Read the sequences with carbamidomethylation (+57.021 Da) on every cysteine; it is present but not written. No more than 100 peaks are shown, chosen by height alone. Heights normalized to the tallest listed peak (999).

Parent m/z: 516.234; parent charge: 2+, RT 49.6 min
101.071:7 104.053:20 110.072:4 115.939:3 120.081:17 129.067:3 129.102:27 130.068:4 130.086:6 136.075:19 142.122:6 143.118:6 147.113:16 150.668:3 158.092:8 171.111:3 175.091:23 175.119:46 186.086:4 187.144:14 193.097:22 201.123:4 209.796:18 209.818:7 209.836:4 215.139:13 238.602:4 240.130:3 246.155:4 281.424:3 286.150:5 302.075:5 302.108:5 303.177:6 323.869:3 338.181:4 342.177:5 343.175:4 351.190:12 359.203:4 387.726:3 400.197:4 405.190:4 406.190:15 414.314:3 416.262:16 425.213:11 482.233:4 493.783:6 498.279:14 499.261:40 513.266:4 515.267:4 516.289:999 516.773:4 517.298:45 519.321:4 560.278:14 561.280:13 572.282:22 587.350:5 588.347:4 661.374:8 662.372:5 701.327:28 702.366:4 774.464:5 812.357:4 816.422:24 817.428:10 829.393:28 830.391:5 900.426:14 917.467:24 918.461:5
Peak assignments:
mz,ion
101.07,Q immonium
104.05,M immonium
120.08,F immonium
136.08,Y immonium
158.09,y1-NH3
175.09,a2
175.12,y1
338.18,y2
406.19,y6-H2O^2
425.21,y3
572.28,y4
701.33,y5
812.36,y6-NH3
829.39,y6
830.39,y6 isotope
900.43,y7
Rank 1: MAQEFSYR - 99%
Modifications: none | Theoretical neutral mass: 1030.4542 Da | Matched intensity: 15% | Backbone bonds with an ion: 7 of 7

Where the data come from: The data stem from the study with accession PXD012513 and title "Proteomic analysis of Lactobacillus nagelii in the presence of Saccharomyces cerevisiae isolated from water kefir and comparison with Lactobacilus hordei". Recorded for this sample: organism: Liquorilactobacillus hordei; strain: TMW 1.1822; material: whole culture cells; treatment: none (single culture); time: 10 hour; medium: water kefir medium. Enzymatic digestion was performed using trypsin. Note that the data were acquired on Q Exactive HF with HCD fragmentation.